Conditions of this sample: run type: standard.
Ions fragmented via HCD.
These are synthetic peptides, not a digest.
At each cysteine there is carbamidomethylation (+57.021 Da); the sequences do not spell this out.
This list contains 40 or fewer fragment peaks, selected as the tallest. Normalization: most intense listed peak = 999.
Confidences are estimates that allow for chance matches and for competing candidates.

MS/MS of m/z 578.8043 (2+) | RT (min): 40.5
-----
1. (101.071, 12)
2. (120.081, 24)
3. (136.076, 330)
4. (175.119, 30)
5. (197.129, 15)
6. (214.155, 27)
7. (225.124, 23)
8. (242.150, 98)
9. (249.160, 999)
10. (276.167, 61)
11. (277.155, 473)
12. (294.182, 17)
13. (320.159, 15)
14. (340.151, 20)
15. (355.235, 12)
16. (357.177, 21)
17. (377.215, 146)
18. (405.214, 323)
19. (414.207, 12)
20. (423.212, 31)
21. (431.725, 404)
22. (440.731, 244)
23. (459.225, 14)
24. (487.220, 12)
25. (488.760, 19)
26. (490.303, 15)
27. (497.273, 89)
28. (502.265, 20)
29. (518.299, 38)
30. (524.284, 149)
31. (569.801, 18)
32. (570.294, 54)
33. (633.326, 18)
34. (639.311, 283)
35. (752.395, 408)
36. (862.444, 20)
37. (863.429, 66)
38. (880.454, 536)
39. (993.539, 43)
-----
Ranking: {"YLQLDFTTR": "very high"}
Modifications: none; Molecular formula: C53H81N13O16; Intensity explained: 97%; Cleavages seen: 8 of 8; Observed mass: 1155.594 Da; Residues whose order the peaks leave open: none
Peak annotations: 175.119 is y1, 276.167 is y2, 377.215 is y3, 524.284 is y4, 639.311 is y5, 320.159 is y5^2+, 752.395 is y6, 880.454 is y7, 440.731 is y7^2+, 993.539 is y8, 497.273 is y8^2+, 277.155 is b2, 405.214 is b3, 518.299 is b4, 633.326 is b5, 862.444 is y7-H2O, 431.725 is y7-H2O^2+, 488.760 is y8-NH3^2+, 863.429 is b7-H2O, 249.160 is a2, 490.303 is a4, 569.801 is p-H2O^2+, 570.294 is p-NH3^2+, 214.155 is int LQ-CO, 242.150 is int LQ, 355.235 is int LQL, 357.177 is int QLD, 101.071 is imm. Q, 120.081 is imm. F, 136.076 is imm. Y